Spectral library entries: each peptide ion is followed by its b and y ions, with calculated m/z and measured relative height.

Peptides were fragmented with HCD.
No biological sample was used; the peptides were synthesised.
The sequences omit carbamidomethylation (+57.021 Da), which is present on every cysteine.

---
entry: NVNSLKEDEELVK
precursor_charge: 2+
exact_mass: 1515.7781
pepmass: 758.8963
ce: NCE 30
productMz: [147.113,214.119,246.181,359.265,488.308,495.261,515.246,595.319,617.350,652.341,701.875,732.377,785.415,861.420,900.442,989.515,1271.611,1303.674,1370.680]
y: [30,61,17,9,7,2,2,11,14,63,33,30,4,100,2,4,4,77,3]
assignment: ["y1","b2","y2","y3","y4","y8(2+)","b9(2+)","y10(2+)","y5","y11(2+)","y12(2+)","y6","b7","y7","b8","y8","b11","y11","b12"]

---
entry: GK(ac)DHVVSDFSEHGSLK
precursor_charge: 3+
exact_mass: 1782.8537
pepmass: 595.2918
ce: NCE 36
productMz: [147.113,228.134,260.197,271.158,290.148,339.682,343.161,347.229,379.196,404.250,440.712,452.730,480.220,541.309,553.759,579.289,670.352,678.357,690.813,719.323,757.384,762.839,765.389,880.416,904.452,1019.479,1027.484,1106.511,1114.516,1205.580,1243.559]
y: [63,20,15,22,4,6,14,13,34,57,6,30,68,72,6,100,27,59,7,8,79,21,18,90,33,7,19,29,5,17,21]
assignment: ["y1","b2","y2","y5(2+)","b5(2+)","b6(2+)","b3","y3","y7(2+)","y4","b8(2+)","y8(2+)","b4","y5","y10(2+)","b5","y6","b6","b12(2+)","b13(2+)","y7","b14(2+)","b7","b8","y8","y9","b9","y10","b10","y11","b11"]

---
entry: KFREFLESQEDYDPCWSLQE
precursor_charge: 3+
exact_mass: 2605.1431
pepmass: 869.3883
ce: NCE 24
productMz: [148.060,276.119,354.695,389.203,411.237,475.758,476.235,519.274,583.304,647.825,662.314,705.338,708.383,786.870,844.384,892.910,919.398,950.509,972.925,1065.965,1109.481,1166.023,1230.052]
y: [42,99,3,19,5,10,15,5,9,12,7,14,3,19,100,9,20,4,66,69,64,69,19]
assignment: ["y1","y2","b5(2+)","y3","b6(2+)","b7(2+)","y4","b8(2+)","b9(2+)","b10(2+)","y5","b11(2+)","b5","b12(2+)","b13(2+)","b14(2+)","y7","b7","b15(2+)","b16(2+)","b17(2+)","b18(2+)","b19(2+)"]

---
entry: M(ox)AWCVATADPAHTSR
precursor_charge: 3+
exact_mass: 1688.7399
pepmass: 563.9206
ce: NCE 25
productMz: [219.080,250.632,334.677,363.199,392.191,405.159,427.709,478.233,500.258,513.752,563.286,565.190,571.295,643.301,664.258,668.347,735.295,736.341,771.860,783.374,854.411,955.459,1022.407,1026.496,1125.565]
y: [35,2,62,7,11,36,11,28,9,57,60,9,5,90,9,45,7,100,18,18,13,16,6,21,7]
assignment: ["b2","y4(2+)","y6(2+)","y3","y7(2+)","b3","y8(2+)","y9(2+)","y4","y10(2+)","y11(2+)","b4","y5","y12(2+)","b5","y6","b6","y13(2+)","y14(2+)","y7","y8","y9","b9","y10","y11"]